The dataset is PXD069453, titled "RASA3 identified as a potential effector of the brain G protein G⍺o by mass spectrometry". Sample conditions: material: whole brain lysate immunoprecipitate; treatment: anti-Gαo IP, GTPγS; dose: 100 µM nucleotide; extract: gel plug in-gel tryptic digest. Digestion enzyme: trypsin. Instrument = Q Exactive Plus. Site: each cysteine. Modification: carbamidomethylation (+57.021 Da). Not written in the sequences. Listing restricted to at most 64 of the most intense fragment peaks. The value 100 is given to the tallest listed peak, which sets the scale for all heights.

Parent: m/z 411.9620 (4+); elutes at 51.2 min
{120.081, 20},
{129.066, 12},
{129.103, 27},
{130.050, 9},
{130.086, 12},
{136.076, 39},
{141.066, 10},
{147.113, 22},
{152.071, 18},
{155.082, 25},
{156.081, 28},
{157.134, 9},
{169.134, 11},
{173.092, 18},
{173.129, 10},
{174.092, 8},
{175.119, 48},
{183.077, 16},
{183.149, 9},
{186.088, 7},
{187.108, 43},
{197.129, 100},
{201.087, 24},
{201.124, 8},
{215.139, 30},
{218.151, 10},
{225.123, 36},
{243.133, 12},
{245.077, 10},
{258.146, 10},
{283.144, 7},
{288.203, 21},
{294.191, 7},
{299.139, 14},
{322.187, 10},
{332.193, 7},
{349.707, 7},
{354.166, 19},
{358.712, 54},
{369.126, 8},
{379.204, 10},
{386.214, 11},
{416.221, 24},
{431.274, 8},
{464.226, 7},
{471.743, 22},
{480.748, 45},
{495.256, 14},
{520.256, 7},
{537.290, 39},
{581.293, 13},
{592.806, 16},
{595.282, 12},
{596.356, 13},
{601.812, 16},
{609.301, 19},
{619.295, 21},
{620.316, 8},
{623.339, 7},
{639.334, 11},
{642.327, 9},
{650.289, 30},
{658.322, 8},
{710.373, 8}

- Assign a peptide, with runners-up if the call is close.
  ELEAELEDERKQR (prob. 0.99)

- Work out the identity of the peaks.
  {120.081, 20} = n/a,
{129.066, 12} = n/a,
{129.103, 27} = n/a,
{130.050, 9} = n/a,
{130.086, 12} = n/a,
{136.076, 39} = n/a,
{141.066, 10} = n/a,
{147.113, 22} = n/a,
{152.071, 18} = n/a,
{155.082, 25} = n/a,
{156.081, 28} = n/a,
{157.134, 9} = n/a,
{169.134, 11} = n/a,
{173.092, 18} = n/a,
{173.129, 10} = n/a,
{174.092, 8} = n/a,
{175.119, 48} = y(1),
{183.077, 16} = n/a,
{183.149, 9} = n/a,
{186.088, 7} = n/a,
{187.108, 43} = n/a,
{197.129, 100} = n/a,
{201.087, 24} = n/a,
{201.124, 8} = n/a,
{215.139, 30} = a(2),
{218.151, 10} = n/a,
{225.123, 36} = b(2)-H2O,
{243.133, 12} = b(2),
{245.077, 10} = n/a,
{258.146, 10} = n/a,
{283.144, 7} = n/a,
{288.203, 21} = n/a,
{294.191, 7} = y(4)++,
{299.139, 14} = n/a,
{322.187, 10} = n/a,
{332.193, 7} = n/a,
{349.707, 7} = y(5)-H2O++,
{354.166, 19} = b(3)-H2O,
{358.712, 54} = y(5)++,
{369.126, 8} = n/a,
{379.204, 10} = n/a,
{386.214, 11} = n/a,
{416.221, 24} = n/a,
{431.274, 8} = y(3),
{464.226, 7} = n/a,
{471.743, 22} = y(7)-H2O++,
{480.748, 45} = y(7)++,
{495.256, 14} = n/a,
{520.256, 7} = n/a,
{537.290, 39} = y(8)++,
{581.293, 13} = n/a,
{592.806, 16} = y(9)-H2O++,
{595.282, 12} = n/a,
{596.356, 13} = n/a,
{601.812, 16} = y(9)++,
{609.301, 19} = n/a,
{619.295, 21} = n/a,
{620.316, 8} = n/a,
{623.339, 7} = n/a,
{639.334, 11} = n/a,
{642.327, 9} = n/a,
{650.289, 30} = n/a,
{658.322, 8} = n/a,
{710.373, 8} = n/a

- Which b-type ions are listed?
  b2.